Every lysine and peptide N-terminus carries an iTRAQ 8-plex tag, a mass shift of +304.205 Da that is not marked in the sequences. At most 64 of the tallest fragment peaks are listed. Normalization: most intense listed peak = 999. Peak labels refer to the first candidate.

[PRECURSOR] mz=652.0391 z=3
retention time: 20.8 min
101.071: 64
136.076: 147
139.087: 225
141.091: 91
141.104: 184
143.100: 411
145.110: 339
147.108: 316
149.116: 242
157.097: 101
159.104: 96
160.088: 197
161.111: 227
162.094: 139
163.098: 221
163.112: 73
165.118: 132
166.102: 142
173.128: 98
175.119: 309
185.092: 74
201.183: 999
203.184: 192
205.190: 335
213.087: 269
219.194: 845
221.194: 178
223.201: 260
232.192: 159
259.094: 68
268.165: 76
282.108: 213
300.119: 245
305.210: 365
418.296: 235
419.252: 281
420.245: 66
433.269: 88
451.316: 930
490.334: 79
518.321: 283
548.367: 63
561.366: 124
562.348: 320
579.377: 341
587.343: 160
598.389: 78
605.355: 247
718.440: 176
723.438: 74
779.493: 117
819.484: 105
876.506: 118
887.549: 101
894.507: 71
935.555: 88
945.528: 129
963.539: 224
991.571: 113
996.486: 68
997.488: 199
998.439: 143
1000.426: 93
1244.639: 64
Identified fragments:
m/z 451.316: y1 +K
m/z 579.377: y2 +Q
m/z 779.493: y4 +SI
m/z 894.507: y5 +D
m/z 991.571: y6 +P
m/z 419.252: b1 +N
m/z 518.321: b2 +V
m/z 605.355: b3 +S
m/z 718.440: b4 +L
m/z 819.484: b5 +T
m/z 876.506: b6 +G
m/z 963.539: b7 +S
m/z 561.366: y2-H2O
m/z 562.348: y2-NH3
m/z 587.343: b3-H2O
m/z 945.528: b7-H2O
m/z 1244.639: b10-H2O
m/z 490.334: a2
m/z 282.108: int(SPD-H2O)
m/z 300.119: int(SPD)
m/z 101.071: imm Q
m/z 305.210: whole tag
Possible sequences:
  NVSLTGSPDSIQK | 99%
Mods: only the fixed ones
Backbone bonds with an ion: 11 of 12
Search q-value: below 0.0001
Organism: Acanthochromis polyacanthus
Neutral mass: 1953.095 Da

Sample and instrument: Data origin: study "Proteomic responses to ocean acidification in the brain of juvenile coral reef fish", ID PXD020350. Taxonomy: Acanthochromis polyacanthus. Sample details: material: whole brain; time: juvenile, 5 weeks old; extract: protein, tryptic peptides, SCX fractionated; mixed channels: control and elevated CO2 (short-term, long-term, inter-generational) for sensitive and tolerant parental phenotypes. Digestion of the proteins employed trypsin. The mass spectrometer used for acquisition was Q Exactive HF.